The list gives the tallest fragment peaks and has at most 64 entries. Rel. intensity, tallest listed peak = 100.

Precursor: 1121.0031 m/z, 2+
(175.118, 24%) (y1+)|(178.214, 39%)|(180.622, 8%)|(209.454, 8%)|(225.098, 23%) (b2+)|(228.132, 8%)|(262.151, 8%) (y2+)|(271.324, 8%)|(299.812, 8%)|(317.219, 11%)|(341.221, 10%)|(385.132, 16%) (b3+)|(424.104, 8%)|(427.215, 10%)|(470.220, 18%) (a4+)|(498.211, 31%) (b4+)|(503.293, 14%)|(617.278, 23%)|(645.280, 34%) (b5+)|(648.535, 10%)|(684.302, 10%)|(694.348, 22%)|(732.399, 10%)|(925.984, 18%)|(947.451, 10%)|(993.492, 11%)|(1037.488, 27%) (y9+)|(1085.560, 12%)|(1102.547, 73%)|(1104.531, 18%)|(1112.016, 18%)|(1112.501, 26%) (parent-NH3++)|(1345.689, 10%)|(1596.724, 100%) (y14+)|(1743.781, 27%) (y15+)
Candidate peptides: {"HSC(cam)IFPGQYNPSFISDESR": "probable, 90%"}
Modified residues: carbamidomethylation on C3
Theoretical neutral mass: 2239.9957 Da
Precursor mass error: -1.8 ppm
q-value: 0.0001
Source protein: Protein HEG homolog 1 (HEG1, Q9ULI3)
Taxon: Homo sapiens
Order not shown by the fragments: H1-S2, P6-N10, P11-E17

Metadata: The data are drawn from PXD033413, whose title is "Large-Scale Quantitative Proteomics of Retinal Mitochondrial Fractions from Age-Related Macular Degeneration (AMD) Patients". The origin of the sample is Homo sapiens. Experimental condition: material: retinal pigment epithelium, organelle-enriched fraction; clinical group: no AMD (Minnesota Grading System stage 1). enzyme=trypsin. Source instrument: Orbitrap Fusion Lumos.